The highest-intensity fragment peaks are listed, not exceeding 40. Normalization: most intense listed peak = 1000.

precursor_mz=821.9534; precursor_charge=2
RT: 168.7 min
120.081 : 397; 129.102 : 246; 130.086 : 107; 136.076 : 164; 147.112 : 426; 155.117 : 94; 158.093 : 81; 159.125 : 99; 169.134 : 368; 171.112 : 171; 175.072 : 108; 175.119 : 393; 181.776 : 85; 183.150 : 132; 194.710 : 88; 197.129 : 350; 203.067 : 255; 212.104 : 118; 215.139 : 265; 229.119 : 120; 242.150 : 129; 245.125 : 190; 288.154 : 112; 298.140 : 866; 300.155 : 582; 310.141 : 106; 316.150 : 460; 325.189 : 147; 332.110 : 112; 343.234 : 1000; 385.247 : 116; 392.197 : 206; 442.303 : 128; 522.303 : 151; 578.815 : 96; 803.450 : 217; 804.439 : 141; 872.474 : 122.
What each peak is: y1 (147.112), y3 (343.234), y4 (442.303), y8 (872.474), b2 (203.067), b3 (316.150), y1-H2O (129.102), y1-NH3 (130.086), b3-H2O (298.140), a2 (175.072), a3 (288.154), int. VP-CO (169.134), int. VP (197.129), int. TL (215.139), int. VE (229.119), int. LQ (242.150), int. ESD (332.110)
Candidates, best first: {"DSLLQTLVESDVPVK": 0.90}
Molecular formula: C72H123N17O26
Calculated monoisotopic mass: 1641.8825 Da
Error: +5.9 ppm
Bonds covered: 6 of 14
Observed mass: 1641.892 Da
Order not fixed by the main ion series: D1-S2, L4-L7, V8-D11, P13-V14

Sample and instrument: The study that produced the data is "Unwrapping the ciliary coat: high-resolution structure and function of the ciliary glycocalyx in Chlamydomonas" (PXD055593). The sample is from Chlamydomonas reinhardtii. Conditions of this sample: strain: M32; genotype: wild type; material: isolated cilia. The sample was digested using trypsin. Acquisition: HCD on Q Exactive HF.